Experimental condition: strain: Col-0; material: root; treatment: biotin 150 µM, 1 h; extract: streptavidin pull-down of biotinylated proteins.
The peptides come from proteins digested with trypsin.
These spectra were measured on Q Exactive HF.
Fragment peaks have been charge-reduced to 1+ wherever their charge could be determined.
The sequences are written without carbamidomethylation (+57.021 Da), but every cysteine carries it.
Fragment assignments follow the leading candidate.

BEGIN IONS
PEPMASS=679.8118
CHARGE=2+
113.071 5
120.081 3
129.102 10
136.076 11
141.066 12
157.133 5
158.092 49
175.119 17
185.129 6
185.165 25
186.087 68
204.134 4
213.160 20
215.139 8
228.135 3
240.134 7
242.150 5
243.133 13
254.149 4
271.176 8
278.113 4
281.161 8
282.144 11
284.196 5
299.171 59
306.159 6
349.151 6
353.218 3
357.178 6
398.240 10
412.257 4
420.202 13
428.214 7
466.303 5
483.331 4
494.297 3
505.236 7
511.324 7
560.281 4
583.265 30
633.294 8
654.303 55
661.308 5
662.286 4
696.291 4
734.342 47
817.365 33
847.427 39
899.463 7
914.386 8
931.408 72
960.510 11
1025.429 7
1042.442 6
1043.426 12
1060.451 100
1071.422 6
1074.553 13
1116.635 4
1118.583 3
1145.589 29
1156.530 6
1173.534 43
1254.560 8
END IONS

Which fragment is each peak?
175.119 [y1 +R]; 306.159 [y2 +M]; 420.202 [y3 +N]; 583.265 [y4 +Y]; 654.303 [y5 +A]; 817.365 [y6 +Y]; 931.408 [y7 +N]; 1060.451 [y8 +E]; 1173.534 [y9 +L]; 186.087 [b2 +NA]; 299.171 [b3 +L]; 428.214 [b4 +E]; 914.386 [y7-NH3]; 1042.442 [y8-H2O]; 1043.426 [y8-NH3]; 281.161 [b3-H2O]; 282.144 [b3-NH3]; 158.092 [a2]; 271.176 [a3]; 157.133 [internal-AL-CO]; 185.129 [internal-AL]; 215.139 [internal-LE-CO]; 243.133 [internal-LE]; 278.113 [internal-NY]; 349.151 [internal-NYA]; 357.178 [internal-LEN]; 136.076 [Imm-Y]

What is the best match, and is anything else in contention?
{"NALENYAYNMR": "firm, 99%"}

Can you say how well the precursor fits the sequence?
That is an error of +0.4 ppm, since the calculated m/z is 679.8115.

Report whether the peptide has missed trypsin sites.
No site was missed.

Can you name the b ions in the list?
b2, b3 and b4.

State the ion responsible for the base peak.
m/z 1060.451 = y8; the last 8 residues (ENYAYNMR), charge 1+.